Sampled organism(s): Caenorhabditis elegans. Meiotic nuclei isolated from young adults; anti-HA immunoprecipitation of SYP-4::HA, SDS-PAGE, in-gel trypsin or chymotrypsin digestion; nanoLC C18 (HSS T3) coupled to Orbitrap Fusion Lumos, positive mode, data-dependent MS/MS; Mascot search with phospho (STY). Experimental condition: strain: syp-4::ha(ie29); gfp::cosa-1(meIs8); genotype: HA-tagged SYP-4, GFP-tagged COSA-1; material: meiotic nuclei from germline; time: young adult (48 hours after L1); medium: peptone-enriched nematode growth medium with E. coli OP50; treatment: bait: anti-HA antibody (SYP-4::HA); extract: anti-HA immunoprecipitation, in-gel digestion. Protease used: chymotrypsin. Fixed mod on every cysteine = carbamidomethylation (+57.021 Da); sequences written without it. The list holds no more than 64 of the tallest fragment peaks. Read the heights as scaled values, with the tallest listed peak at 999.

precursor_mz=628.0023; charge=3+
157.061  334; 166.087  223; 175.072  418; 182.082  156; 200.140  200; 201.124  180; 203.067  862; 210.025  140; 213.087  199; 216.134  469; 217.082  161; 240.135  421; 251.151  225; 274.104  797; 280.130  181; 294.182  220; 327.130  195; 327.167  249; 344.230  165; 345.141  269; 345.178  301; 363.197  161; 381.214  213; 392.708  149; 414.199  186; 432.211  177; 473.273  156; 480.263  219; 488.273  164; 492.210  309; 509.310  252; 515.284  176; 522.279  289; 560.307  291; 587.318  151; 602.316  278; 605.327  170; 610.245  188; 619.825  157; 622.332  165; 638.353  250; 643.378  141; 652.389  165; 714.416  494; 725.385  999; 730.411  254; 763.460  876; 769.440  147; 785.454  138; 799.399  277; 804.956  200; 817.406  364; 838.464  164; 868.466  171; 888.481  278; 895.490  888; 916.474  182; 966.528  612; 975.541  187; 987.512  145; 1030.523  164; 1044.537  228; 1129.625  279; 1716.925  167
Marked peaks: 166.087 y1 | 175.072 a2 | 200.140 internal AK | 201.124 internal IS | 203.067 b2 | 216.134 internal KS | 217.082 internal SE | 274.104 b3 | 294.182 y2 | 327.130 b4-H2O | 327.167 internal SKE-H2O | 344.230 internal KSK | 345.141 b4 | 345.178 internal SKE | 363.197 y6 2+ | 381.214 y3 | 432.211 internal SEKS | 473.273 internal KSKE | 509.310 y4 | 622.332 precursor-NH3 3+ | 638.353 y5 | 725.385 y6 | 769.440 y14 2+ | 799.399 b8-H2O | 804.956 y15 2+ | 817.406 b8 | 838.464 y7 | 888.481 a9 | 895.490 y8 | 916.474 b9 | 966.528 y9 | 987.512 b10 | 1044.537 b11 | 1716.925 b17
Peptide call: SDAAKSKEVAGISEKSKF (0.99)
Modifications: none
Intensity explained: 60%
Bonds covered: 13 of 17
Protein: Acyl-CoA dehydrogenase family member 9, mitochondrial (acdh-13, H2KYN3)
Residues: 20-37
Species: Caenorhabditis elegans